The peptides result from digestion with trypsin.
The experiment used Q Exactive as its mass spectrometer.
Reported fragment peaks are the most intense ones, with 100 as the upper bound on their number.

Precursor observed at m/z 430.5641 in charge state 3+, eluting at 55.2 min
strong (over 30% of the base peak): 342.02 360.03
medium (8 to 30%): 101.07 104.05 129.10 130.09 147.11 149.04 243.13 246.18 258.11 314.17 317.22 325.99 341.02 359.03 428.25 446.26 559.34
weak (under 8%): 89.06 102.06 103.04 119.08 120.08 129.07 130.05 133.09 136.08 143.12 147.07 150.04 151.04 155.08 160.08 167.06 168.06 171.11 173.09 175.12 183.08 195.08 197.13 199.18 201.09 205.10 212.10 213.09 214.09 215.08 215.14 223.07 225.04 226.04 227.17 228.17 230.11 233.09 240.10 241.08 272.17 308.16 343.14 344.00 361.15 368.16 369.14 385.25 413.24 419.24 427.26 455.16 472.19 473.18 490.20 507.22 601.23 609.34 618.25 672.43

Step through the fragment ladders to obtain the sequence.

Neutral mass 1288.670 Da (precursor m/z 430.5641, 3+).

The y ions, taken from the C-terminus, build up from water plus a proton (19.018):
y1 147.11: +128.09 = K
y2 246.18: +99.07 = V
y3 317.22: +71.04 = A
y4 446.26: +129.04 = E
y5 559.34: +113.08 = L/I
y6 672.43: +113.09 = L/I
The last y ion falls 617.25 short of MH+, which corresponds to unidentified residues

Here is the b series, read from the N-terminus and starting from a proton (1.007):
b2 233.09: +232.08 = a gap that fits M + T (order open)
b3 361.15: +128.06 = Q
b4 490.20: +129.05 = E
b5 618.25: +128.05 = Q

Reading, N- to C-terminus: [232.08]QEQLLEAVK (unresolved stretches are given as masses). L stands for leucine or isoleucine, which have the same mass.

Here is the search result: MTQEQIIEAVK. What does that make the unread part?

- MT: calculated 232.088, observed 232.08
Whole peptide: calculated 1288.670 Da, measured 1288.670.

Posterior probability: 0.99
Ions assigned:
| m/z | ion |
|---|---|
| 147.11 | y1 +K |
| 246.18 | y2 +V |
| 317.22 | y3 +A |
| 446.26 | y4 +E |
| 559.34 | y5 +I |
| 672.43 | y6 +I |
| 233.09 | b2 +MT |
| 361.15 | b3 +Q |
| 490.20 | b4 +E |
| 618.25 | b5 +Q |
| 129.10 | y1-H2O |
| 130.09 | y1-NH3 |
| 228.17 | y2-H2O |
| 428.25 | y4-H2O |
| 215.08 | b2-H2O |
| 343.14 | b3-H2O |
| 472.19 | b4-H2O |
| 205.10 | a2 |
| 314.17 | int. IEA |
| 413.24 | int. IEAV |
| 427.26 | int. IIEA |
| 101.07 | imm Q |
| 102.06 | imm E |
| 104.05 | imm M |